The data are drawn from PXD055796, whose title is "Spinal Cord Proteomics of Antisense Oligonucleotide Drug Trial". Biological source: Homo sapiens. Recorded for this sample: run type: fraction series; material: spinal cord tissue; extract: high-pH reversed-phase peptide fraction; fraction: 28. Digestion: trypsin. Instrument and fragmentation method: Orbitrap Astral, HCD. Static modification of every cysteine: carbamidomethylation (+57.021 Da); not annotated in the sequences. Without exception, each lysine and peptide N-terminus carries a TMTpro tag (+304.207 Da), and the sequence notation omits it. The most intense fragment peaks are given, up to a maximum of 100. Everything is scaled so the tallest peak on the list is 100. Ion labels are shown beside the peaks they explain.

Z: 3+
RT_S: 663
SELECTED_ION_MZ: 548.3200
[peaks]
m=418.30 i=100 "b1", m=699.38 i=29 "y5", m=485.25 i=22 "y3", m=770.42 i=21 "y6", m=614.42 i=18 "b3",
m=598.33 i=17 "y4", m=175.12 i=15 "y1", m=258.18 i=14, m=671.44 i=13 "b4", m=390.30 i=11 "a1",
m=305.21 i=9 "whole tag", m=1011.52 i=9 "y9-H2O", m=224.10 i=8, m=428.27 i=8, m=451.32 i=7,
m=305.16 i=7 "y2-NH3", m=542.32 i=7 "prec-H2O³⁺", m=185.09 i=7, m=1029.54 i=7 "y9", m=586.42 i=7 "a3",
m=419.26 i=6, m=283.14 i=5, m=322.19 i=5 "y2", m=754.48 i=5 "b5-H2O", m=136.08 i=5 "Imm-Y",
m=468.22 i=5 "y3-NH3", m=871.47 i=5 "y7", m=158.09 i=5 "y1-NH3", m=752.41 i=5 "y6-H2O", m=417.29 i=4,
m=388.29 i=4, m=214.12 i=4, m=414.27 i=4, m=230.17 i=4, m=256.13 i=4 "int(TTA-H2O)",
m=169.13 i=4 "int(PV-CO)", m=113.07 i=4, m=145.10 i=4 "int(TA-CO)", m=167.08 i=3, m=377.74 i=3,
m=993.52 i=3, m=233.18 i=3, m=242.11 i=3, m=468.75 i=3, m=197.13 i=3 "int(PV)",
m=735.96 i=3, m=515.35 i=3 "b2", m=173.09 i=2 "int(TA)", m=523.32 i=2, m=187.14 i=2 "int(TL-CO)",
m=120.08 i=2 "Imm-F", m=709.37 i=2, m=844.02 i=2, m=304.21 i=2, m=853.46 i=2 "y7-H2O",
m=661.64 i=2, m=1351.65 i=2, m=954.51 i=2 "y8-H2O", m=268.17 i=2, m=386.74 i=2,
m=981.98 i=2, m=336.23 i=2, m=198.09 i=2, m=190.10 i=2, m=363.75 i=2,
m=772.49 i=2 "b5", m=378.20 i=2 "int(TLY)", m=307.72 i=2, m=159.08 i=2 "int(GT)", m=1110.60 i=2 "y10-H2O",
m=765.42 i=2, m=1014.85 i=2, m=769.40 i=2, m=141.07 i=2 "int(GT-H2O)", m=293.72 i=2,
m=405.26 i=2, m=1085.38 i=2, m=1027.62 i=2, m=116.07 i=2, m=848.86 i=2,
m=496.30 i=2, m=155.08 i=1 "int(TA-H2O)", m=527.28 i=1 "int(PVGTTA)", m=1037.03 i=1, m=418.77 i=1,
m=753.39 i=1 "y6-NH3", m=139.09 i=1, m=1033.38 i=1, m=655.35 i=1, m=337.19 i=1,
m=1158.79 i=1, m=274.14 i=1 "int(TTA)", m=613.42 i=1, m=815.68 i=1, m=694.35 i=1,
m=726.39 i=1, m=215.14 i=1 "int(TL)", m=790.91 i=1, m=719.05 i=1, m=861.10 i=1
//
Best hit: LPVGTTATLYFR - 99%
Modifications: only the fixed ones
Formula: C71[13C]7H124N16[15N]2O20
Calculated mass: 1641.9415 Da
Precursor mass error: -2.0 ppm
Explained intensity: 69%
Cleavages seen: 11 of 11
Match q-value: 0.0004
Protein: Very-long-chain enoyl-CoA reductase (TECR, Q9NZ01)
Measured neutral mass: 1641.938 Da
Residues whose order the peaks leave open: none